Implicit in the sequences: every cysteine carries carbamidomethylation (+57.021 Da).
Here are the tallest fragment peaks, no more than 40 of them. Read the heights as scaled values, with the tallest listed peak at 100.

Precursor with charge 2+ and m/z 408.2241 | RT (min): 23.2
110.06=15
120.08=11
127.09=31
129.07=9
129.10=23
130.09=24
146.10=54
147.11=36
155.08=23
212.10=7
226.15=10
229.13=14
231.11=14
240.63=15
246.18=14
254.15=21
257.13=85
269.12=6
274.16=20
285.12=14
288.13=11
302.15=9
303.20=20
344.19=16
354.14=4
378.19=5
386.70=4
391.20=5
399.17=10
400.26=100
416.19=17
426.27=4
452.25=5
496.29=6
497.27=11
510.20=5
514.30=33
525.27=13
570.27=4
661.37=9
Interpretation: [Delta:H(2)C(2)]-QFNPGVK
Estimated confidence: fairly high, 90%
Modifications: an acetaldehyde adduct on the N-terminus
Error: -0.1 ppm
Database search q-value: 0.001
Order not fixed by the main ion series: none
Fragment matches: 147.11 is y1, 246.18 is y2, 303.20 is y3, 400.26 is y4, 514.30 is y5, 661.37 is y6, 155.08 is b1, 302.15 is b2, 416.19 is b3, 570.27 is b5, 129.10 is y1-18, 130.09 is y1-17, 497.27 is y5-17, 285.12 is b2-17, 399.17 is b3-17, 127.09 is a1, 274.16 is a2, 212.10 is NP internal, 254.15 is PGV internal, 269.12 is NPG internal, 120.08 is Imm-F

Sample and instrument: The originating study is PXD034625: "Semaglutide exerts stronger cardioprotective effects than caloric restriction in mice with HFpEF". Species: Mus musculus. Recorded for this sample: material: blood plasma. The enzyme used for digestion was trypsin. The method of fragmentation was HCD.